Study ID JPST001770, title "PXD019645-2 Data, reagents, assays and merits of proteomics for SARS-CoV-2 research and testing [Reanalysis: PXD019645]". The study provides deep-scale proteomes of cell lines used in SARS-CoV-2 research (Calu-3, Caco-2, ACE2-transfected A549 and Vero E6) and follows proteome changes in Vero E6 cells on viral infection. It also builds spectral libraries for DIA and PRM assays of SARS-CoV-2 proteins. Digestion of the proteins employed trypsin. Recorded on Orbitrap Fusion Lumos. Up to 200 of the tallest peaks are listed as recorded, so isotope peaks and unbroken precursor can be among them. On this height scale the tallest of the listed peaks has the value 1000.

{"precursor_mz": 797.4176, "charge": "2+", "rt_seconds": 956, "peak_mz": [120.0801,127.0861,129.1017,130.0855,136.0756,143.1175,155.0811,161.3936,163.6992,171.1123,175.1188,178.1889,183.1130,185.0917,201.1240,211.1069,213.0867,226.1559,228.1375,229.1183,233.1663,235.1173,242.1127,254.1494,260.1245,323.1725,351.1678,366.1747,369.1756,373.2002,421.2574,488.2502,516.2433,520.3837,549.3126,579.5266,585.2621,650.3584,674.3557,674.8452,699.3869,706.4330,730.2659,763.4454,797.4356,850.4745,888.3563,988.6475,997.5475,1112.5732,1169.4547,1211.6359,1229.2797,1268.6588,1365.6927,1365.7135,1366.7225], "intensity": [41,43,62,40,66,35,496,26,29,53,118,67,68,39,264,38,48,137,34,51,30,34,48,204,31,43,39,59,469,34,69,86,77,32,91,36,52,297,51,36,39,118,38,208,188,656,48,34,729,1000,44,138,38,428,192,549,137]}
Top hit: EVPGVDFSITQFVR
Estimated confidence: very high
Calculated mass: 1592.8199 Da
Matched intensity: 76%
Cleavages seen: 11 of 13
Observed mass: 1592.821 Da
Order not shown by the fragments: E1-V2, F12-V13
Fragment matches: y1 = 175.1188, y3 = 421.2574, y4 = 549.3126, y5 = 650.3584, y6 = 763.4454, y7 = 850.4745, y8 = 997.5475, y9 = 1112.5732, y10 = 1211.6359, y11 = 1268.6588, y12 = 1365.7135, b2 = 229.1183, y12-18(2+) = 674.3557, y12-17(2+) = 674.8452, b2-18 = 211.1069, a2 = 201.1240, int PG-28 = 127.0861, int PG = 155.0811, int VPG = 254.1494, int PGVD = 369.1756, int PGVDF = 516.2433, imm. F = 120.0801, y12+i = 1366.7225